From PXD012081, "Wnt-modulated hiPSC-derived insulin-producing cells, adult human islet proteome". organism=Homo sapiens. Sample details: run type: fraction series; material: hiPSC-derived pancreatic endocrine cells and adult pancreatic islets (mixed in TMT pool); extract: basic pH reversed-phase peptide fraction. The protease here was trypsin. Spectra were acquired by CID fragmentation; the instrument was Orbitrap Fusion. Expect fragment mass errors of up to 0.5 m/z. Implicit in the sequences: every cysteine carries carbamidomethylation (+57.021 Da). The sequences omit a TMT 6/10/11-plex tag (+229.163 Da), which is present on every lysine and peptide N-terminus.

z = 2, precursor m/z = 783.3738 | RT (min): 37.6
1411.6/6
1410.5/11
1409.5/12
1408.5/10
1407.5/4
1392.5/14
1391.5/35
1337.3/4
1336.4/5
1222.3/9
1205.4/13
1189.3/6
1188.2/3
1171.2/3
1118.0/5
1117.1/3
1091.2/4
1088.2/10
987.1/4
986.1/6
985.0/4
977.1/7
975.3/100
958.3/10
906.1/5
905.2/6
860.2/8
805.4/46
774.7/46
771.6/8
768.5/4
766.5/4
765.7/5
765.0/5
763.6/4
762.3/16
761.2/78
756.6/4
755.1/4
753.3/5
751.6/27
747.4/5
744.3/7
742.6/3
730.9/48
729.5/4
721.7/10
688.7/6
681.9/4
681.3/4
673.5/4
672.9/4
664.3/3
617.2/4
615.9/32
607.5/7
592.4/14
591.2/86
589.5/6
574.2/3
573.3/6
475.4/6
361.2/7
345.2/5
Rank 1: MNNGDVDLTSDR
ID confidence: 0.99
Could also be: none
Modifications: only the fixed ones; Molecular formula: C59[13C]4H105N18[15N]O25S; From protein: Contactin-1 (CNTN1, Q12860); Position in protein: 79-90; Organism: Homo sapiens; Measured neutral mass: 1564.733 Da
Fragment assignments:
- b1, 361.2
- y5-H2O, 573.3
- y5, 591.2
- y5 isotope, 592.4
- b5-NH3, 744.3
- b5, 761.2
- b5 isotope, 762.3
- precursor-H2O++, 774.7
- y7, 805.4
- b6, 860.2
- b7-NH3, 958.3
- b7, 975.3
- b8, 1088.2
- b9, 1189.3
- y11, 1205.4
- b11, 1391.5
- b11 isotope, 1392.5